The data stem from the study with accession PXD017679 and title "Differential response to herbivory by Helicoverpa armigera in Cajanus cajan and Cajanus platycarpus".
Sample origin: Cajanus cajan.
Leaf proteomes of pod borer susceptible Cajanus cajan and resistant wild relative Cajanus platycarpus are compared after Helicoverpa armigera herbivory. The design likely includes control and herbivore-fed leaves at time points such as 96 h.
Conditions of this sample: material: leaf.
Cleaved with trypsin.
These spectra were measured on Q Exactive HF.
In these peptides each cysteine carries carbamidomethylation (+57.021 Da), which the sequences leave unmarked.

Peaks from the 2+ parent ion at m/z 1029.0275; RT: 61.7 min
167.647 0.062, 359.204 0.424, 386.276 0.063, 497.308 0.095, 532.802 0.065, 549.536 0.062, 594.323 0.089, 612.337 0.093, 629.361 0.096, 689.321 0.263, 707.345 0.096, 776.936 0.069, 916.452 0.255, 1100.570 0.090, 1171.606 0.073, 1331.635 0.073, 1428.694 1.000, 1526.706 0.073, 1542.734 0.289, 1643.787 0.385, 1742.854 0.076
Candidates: {"KSVVTNPCAALNIGSADSPR": "99%"}
Calculated monoisotopic mass: 2056.0371 Da | Error: +1.6 ppm | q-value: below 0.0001 | From protein: Pro-apoptotic serine protease NMA111 (KK1_020135, A0A151U9E2) | Organism: Cajanus cajan | Measured neutral mass: 2056.040 Da
Fragment assignments:
y3	359.204
y7	689.321
y9	916.452
y11	1100.570
y12	1171.606
y13	1331.635
y14	1428.694
y15	1542.734
y16	1643.787
y17	1742.854
b6	629.361
b5-H2O	497.308
b6-NH3	612.337